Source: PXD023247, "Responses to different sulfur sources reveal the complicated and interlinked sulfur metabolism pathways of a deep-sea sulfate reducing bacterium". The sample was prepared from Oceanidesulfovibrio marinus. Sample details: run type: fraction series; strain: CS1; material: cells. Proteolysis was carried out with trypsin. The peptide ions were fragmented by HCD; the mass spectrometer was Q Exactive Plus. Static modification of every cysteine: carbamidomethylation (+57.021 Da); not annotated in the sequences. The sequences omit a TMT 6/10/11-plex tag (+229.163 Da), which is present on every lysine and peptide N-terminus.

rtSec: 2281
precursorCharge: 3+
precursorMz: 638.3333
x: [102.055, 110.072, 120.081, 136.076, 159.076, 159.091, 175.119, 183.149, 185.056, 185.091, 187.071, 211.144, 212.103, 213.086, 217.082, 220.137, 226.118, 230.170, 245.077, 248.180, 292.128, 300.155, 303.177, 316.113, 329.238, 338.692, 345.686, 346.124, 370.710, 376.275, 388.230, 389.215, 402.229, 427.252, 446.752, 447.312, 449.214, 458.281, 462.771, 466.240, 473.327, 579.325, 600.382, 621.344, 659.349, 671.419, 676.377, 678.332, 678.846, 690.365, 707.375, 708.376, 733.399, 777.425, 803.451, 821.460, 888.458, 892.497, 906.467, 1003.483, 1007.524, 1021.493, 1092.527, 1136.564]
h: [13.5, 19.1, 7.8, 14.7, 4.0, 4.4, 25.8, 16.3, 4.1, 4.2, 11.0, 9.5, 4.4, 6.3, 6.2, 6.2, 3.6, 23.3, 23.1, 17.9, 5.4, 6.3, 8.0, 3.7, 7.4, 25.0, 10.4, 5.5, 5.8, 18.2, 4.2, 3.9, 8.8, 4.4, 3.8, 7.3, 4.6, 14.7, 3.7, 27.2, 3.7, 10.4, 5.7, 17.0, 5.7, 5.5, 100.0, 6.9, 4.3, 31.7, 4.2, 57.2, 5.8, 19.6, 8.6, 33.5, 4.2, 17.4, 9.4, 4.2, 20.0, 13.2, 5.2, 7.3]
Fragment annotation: 102.055 (Imm-E), 136.076 (Imm-Y), 159.076 (AD-CO internal), 175.119 (y1), 183.149 (PI-CO internal), 187.071 (AD internal), 211.144 (PI internal), 217.082 (DE-CO internal), 230.170 (whole tag), 245.077 (DE internal), 292.128 (YQ internal), 300.155 (LAD internal), 303.177 (y2), 316.113 (ADE internal), 329.238 (b1), 338.692 (y5++), 346.124 (DET internal), 389.215 (y6++), 449.214 (y3-NH3), 458.281 (b2), 466.240 (y3), 579.325 (y4), 621.344 (b3), 659.349 (y5-NH3), 676.377 (y5), 690.365 (b4-H2O), 708.376 (b4), 777.425 (y6), 803.451 (b5-H2O), 821.460 (b5), 888.458 (y7-H2O), 892.497 (b6), 906.467 (y7), 1003.483 (y8-H2O), 1007.524 (b7), 1021.493 (y8), 1092.527 (y9), 1136.564 (b8)
Proposed sequence: VEYSLADETPIYQR (confident, 99%)
Mods: only the fixed ones; Theoretical neutral mass: 1911.9781 Da; Explained intensity: 78%; Backbone bonds with an ion: 13 of 13; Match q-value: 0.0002; Source protein: Restriction endonuclease subunit R (E8L03_10900, A0ABX6NGR6); Taxon: Oceanidesulfovibrio marinus; Observed mass: 1911.978 Da